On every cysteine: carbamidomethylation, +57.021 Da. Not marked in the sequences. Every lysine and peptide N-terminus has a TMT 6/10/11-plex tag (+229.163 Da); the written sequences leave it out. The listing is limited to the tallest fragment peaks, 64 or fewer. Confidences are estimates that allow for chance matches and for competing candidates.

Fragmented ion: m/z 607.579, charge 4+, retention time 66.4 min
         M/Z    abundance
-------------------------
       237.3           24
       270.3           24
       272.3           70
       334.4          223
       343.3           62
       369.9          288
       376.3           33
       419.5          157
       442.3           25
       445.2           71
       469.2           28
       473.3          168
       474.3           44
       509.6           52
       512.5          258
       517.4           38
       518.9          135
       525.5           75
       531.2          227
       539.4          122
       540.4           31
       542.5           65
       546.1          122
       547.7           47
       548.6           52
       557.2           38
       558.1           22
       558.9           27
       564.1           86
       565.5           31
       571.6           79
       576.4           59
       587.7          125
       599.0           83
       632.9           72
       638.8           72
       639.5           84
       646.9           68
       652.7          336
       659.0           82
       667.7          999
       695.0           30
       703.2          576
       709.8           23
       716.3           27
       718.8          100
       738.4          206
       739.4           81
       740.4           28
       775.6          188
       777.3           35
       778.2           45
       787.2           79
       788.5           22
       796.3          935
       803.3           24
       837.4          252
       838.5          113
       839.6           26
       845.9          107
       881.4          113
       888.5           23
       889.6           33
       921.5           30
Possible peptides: no reliable match
Observed mass: 2426.287 Da

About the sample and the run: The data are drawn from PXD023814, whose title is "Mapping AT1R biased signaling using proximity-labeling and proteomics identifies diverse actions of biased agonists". The sample was taken from Homo sapiens. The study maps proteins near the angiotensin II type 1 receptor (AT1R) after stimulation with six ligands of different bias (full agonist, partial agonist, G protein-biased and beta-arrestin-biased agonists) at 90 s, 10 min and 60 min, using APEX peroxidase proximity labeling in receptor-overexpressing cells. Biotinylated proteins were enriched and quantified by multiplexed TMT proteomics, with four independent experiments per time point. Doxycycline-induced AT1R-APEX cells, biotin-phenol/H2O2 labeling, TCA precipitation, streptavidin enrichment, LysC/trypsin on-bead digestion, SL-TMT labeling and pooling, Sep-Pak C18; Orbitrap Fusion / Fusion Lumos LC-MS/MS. Conditions of this sample: material: cells (streptavidin-enriched proximity-labeled proteins); genotype: doxycycline-inducible AT1R-APEX overexpression; extract: biotin-streptavidin enrichment; method: TMT multiplexed labeling, Orbitrap. The protein sample was treated with trypsin for digestion. Fragmentation was done with CID. MS2 resolution: low (0.5 m/z tolerance).